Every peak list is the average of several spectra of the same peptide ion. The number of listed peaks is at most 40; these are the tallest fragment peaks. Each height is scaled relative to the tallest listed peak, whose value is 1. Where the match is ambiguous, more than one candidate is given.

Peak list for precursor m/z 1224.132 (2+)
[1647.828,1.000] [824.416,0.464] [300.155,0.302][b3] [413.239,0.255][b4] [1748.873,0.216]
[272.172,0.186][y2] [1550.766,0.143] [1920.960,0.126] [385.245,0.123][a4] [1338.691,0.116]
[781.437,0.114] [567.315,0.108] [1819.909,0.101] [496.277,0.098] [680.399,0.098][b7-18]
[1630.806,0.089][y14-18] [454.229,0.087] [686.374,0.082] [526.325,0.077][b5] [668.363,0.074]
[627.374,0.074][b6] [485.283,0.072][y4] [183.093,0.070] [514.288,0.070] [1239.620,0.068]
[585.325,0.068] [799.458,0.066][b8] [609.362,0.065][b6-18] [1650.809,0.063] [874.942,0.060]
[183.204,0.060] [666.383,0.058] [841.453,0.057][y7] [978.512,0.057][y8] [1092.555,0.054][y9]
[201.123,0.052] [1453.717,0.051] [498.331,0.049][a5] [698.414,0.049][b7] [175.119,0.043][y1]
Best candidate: ALDILTATPPDVF(deam)NHNLENVPR
P(correct): 99%
Modifications: deamidation on F13
Monoisotopic mass: 2446.2492 Da
Explained intensity: 34%
Protein's organism: Escherichia coli

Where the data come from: This one is from Escherichia coli. The method of fragmentation was HCD.